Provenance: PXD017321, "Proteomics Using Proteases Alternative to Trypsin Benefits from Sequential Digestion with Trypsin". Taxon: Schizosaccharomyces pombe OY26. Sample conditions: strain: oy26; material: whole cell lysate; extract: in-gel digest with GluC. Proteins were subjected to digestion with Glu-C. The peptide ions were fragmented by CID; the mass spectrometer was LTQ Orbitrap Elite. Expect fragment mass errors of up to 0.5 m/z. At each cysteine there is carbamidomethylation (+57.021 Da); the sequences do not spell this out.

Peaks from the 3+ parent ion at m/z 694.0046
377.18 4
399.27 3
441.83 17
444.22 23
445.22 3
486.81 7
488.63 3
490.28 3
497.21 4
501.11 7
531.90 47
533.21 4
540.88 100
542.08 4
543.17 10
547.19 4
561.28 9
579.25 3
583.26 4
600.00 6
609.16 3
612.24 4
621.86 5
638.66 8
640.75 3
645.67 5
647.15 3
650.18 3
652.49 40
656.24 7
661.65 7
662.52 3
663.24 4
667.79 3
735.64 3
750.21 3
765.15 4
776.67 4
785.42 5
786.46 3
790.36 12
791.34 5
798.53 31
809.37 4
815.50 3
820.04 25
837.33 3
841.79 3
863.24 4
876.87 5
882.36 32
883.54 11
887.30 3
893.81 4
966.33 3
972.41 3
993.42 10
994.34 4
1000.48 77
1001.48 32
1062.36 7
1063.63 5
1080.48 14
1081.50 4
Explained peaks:
y10++	540.88
b9	1000.48
y10-H2O++	531.90
y8	882.36
b9 13C	1001.48
b8++	444.22
y8++	441.83
y10	1080.48
b7	790.36
y8 13C	883.54
y7	785.42
b7 13C	791.34
y5	583.26
y10 13C	1081.50
y7 13C	786.46
Interpretation: TVHPEPEPIPTPSDAIHNE
Estimated confidence: 0.90
Modifications: none; Chemical formula: C91H138N24O32; Mass error: +0.5 ppm; Protein's organism: Schizosaccharomyces pombe; Precursor neutral mass: 2078.992 Da